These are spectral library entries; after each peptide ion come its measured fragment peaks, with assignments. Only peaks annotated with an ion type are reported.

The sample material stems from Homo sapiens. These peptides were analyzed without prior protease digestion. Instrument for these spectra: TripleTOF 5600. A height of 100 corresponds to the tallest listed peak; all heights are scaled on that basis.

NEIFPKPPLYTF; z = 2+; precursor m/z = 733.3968
• 244.0920|100 [b2]
• 357.1780|81 [b3]
• 737.3870|51 [y6]
• 226.1540|28 [int(PK)]
• 1109.5940|27 [y9]
• 962.5450|24 [y8]
• 216.0940|21 [a2]
• 267.1320|20 [y2]
• 86.0980|18 [imm(L/I)]
• 226.0790|15 [b2-H2O]
• 471.2590|13 [int(PPLY)]
• 265.1170|10 [int(YT)]
• 70.0670|9 [imm(P)]
• 1036.5640|9 [b9]
• 865.4820|8 [y7]
• 1222.6880|7 [y10]
• 533.3400|7 [int(PKPPL)]
• 373.2260|6 [int(FPK)]
• 329.1820|6 [a3]
• 136.0760|5 [imm(Y)]
• 412.1860|4 [y3-H2O]
• 1199.6310|4 [b10]
Confidence: 0.99

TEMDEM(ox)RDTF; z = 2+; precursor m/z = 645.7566
• 1060.4160|100 [y8]
• 203.1040|81 [a2]
• 231.1020|72 [b2]
• 996.4200|56 [y8-CH4SO]
• 929.3680|32 [y7]
• 685.3100|21 [y5]
• 267.1330|17 [y2]
• 814.3550|13 [y6]
• 104.0540|13 [imm(M)]
• 249.1270|12 [y2-H2O]
• 376.1200|11 [int(EMD)]
• 554.2100|10 [b9-H2O^2]
• 213.0890|10 [b2-H2O]
• 1125.4420|10 [b9]
• 459.1610|8 [b4-H2O]
• 362.1400|7 [b3]
Confidence: 0.99